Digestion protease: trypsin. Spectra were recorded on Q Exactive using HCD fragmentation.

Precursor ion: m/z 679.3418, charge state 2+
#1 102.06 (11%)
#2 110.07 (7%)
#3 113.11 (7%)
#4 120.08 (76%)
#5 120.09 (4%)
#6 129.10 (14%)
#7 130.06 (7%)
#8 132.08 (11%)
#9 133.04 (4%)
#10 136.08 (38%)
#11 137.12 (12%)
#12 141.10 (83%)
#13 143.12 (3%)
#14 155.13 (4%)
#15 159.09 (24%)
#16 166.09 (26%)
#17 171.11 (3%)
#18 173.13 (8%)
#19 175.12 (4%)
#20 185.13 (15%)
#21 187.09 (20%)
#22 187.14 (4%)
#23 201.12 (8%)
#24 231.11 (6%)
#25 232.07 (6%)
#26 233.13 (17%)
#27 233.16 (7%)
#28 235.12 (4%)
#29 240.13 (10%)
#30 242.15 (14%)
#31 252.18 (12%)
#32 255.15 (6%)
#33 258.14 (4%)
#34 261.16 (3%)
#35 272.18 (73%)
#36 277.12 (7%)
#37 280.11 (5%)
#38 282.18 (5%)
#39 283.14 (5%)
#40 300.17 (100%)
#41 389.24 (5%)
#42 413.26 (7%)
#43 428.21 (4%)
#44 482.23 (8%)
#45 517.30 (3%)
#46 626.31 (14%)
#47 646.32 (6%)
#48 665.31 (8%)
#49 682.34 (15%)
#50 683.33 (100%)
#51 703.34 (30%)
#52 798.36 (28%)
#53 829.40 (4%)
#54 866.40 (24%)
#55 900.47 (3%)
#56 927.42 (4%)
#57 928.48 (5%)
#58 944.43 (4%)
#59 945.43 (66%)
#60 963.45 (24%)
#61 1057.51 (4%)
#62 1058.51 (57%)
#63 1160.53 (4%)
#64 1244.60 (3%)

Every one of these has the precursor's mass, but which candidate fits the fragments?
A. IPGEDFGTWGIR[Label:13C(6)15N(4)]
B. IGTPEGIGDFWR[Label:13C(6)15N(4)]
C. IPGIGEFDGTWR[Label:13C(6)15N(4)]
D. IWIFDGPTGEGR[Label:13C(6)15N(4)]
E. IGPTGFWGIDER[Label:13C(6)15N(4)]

Choice D, IWIFDGPTGEGR[Label:13C(6)15N(4)]. Matched fragment ions of the b and y series: 2 for A, 3 for B, 3 for C, 11 for D and 3 for E.

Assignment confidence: 0.99
Fragment annotation:
185.13: y(1)
242.15: y(2)
428.21: y(4)
626.31: y(6)
683.33: y(7)
798.36: y(8)
945.43: y(9)
1058.51: y(10)
1244.60: y(11)
300.17: b(2)
413.26: b(3)
927.42: y(9)-H2O
272.18: a(2)
233.16: internal-IF-CO
261.16: internal-IF
102.06: imm E
120.08: imm F
159.09: imm W